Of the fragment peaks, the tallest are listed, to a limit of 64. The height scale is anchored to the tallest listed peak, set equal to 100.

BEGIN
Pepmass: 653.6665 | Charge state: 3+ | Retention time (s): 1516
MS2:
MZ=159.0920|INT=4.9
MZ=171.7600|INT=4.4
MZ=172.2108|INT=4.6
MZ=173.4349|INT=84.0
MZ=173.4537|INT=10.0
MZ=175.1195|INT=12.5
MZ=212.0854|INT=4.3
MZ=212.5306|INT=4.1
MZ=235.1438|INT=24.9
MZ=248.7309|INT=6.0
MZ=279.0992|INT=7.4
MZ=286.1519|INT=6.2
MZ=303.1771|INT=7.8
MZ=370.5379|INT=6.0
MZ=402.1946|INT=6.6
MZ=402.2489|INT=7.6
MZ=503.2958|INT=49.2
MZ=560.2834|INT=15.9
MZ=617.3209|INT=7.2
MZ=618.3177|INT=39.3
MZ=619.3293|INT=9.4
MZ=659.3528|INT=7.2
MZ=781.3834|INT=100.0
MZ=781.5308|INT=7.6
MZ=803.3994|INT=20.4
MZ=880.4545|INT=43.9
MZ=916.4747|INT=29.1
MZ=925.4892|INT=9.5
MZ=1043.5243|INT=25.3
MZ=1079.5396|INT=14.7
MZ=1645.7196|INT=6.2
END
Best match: STTKAQEGLYVYDTVQR [near certain, 99%]
Modifications: none
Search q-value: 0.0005
Protein: ATPase (CD630_22490, Q185C3)
Protein positions: 67-83
Measured neutral mass: 1957.978 Da
Fragment matches: y1 175.1195, YD internal 279.0992, y2-NH3 286.1519, y2 303.1771, b8++ 402.1946, y3 402.2489, y4 503.2958, b6 617.3209, y5 618.3177, y6 781.3834, b8 803.3994, y7 880.4545, b9 916.4747, y8 1043.5243, b10 1079.5396

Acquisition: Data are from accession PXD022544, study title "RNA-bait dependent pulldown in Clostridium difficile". The specimen is from Clostridioides difficile 630. RNA-binding proteins of Clostridium difficile strain 630 were captured from cell lysate with biotinylated bait RNAs on streptavidin beads and identified by mass spectrometry. Recorded for this sample: strain: 630; material: cell lysate; extract: RNA-bait pull-down eluate (streptavidin beads). Enzyme used for proteolysis: trypsin. Which instrument and fragmentation? Orbitrap Fusion and HCD.